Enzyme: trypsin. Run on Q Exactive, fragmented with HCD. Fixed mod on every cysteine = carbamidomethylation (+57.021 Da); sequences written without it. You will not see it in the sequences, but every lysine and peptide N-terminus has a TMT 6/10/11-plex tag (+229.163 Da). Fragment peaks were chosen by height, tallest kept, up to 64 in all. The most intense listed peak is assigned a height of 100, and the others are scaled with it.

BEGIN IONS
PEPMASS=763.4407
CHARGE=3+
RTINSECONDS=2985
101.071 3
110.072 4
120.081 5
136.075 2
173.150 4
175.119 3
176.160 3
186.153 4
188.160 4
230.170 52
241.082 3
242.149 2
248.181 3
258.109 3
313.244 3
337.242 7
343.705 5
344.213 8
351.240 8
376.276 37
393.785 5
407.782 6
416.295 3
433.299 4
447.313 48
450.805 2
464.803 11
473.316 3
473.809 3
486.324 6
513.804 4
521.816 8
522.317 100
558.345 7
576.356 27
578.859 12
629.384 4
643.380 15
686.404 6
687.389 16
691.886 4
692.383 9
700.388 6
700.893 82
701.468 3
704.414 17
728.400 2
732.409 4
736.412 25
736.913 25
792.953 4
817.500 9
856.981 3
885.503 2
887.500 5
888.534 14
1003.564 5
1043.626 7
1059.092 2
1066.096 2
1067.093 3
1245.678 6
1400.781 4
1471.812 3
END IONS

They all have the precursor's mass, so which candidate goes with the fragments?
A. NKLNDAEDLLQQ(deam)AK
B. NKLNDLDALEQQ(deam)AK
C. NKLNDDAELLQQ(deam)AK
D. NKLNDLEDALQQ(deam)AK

D (NKLNDLEDALQQ(deam)AK).

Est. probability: 0.99
Assigned peaks:
101.071 → immonium Q
230.170 → cleaved tag
242.149 → internal LQ
258.109 → internal QQ(deam)
344.213 → b1
351.240 → b2^2
376.276 → y1
407.782 → b3^2
447.313 → y2
464.803 → b4^2
513.804 → b5-NH3^2
522.317 → b5^2
558.345 → y3-H2O
576.356 → y3
578.859 → b6^2
643.380 → b7^2
686.404 → y4-H2O
687.389 → y4-NH3
691.886 → b8-H2O^2
692.383 → b8-NH3^2
700.893 → b8^2
701.468 → b2
704.414 → y4
736.412 → b9^2
736.913 → b9^2 M+1
792.953 → b10^2
817.500 → y5
856.981 → b11^2
888.534 → y6
1003.564 → y7
1043.626 → b5
1400.781 → b8
1471.812 → b9